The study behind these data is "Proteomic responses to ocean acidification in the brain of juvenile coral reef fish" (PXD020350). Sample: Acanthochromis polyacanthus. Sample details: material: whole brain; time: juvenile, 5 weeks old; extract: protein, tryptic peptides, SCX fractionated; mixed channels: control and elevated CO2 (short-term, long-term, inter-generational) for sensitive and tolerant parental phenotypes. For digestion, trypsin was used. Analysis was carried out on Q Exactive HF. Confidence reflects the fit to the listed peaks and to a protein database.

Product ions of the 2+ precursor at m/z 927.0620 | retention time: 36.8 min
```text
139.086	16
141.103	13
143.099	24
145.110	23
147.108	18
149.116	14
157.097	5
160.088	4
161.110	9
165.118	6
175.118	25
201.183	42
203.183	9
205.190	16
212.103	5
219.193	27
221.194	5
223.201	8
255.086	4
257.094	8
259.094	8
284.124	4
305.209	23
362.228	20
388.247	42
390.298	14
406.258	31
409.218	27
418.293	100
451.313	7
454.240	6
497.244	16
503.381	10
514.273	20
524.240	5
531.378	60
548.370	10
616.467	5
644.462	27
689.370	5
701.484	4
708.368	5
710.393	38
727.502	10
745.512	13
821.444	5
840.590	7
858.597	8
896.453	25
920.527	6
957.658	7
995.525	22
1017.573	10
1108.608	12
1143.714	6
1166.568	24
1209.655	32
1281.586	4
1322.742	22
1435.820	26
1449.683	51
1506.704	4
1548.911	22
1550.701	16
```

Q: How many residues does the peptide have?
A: 15 residues.

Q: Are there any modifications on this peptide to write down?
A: Yes, the following: an iTRAQ 8-plex tag on the N-terminus.

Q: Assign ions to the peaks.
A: y1 +R 175.118; y5 514.273; y7 +PV 710.393; y9 +GE 896.453; y10 +V 995.525; y11 +I 1108.608; y12 +T 1209.655; y13 +I 1322.742; y14 +L 1435.820; b1 +(itraq8)-L 418.293; b2 +L 531.378; b3 +I 644.462; b4 +T 745.512; b5 +I 858.597; b6 +V 957.658; b8 +GE 1143.714; y5-NH3 497.244; b4-H2O 727.502; b5-H2O 840.590; a1 390.298; a2 503.381; a3 616.467; internal VG 157.097; internal GEP 284.124; whole tag 305.209

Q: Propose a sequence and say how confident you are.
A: (itraq8)-LLITIVGEPVPGANR (near certain)

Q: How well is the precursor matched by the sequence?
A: Referenced to the computed m/z of 927.0617, the error is +0.3 ppm.